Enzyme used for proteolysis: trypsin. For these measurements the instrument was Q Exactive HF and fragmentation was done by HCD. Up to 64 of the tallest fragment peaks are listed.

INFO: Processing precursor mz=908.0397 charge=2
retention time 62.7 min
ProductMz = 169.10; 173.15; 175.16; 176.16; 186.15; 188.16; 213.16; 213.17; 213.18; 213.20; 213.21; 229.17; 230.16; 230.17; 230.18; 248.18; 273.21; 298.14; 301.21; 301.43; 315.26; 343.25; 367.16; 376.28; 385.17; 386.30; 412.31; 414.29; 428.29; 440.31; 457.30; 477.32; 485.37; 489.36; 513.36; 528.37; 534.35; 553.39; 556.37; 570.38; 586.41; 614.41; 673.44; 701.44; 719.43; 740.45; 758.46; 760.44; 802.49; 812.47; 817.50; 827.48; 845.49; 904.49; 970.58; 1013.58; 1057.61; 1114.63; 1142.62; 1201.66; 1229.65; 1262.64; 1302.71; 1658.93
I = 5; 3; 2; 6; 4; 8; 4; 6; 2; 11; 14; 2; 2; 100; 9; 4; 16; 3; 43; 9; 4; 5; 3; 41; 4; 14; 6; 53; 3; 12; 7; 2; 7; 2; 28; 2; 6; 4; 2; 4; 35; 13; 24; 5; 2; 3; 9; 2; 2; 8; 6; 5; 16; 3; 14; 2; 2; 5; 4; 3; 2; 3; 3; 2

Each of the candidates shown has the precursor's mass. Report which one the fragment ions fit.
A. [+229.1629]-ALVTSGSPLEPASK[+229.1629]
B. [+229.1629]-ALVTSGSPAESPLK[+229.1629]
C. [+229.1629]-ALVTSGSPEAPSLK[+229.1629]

B
Series b and y, matched ions: 15 for A, 20 for B and 16 for C.

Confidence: 0.99
Ions assigned:
ion	m/z
int PA	169.10
int LV	213.16
tag ion	230.17
a1	273.21
int PAE	298.14
b1	301.21
y1	376.28
int SPAE	385.17
a2	386.30
b2	414.29
a3	485.37
y2	489.36
b3	513.36
y3	586.41
b4	614.41
y4	673.44
b5	701.44
b6-H2O	740.45
b6	758.46
y5	802.49
a7	817.50
b7-H2O	827.48
b7	845.49
y7	970.58
b9	1013.58
y8	1057.61
y9	1114.63
b10	1142.62
y10	1201.66
b11	1229.65
y11	1302.71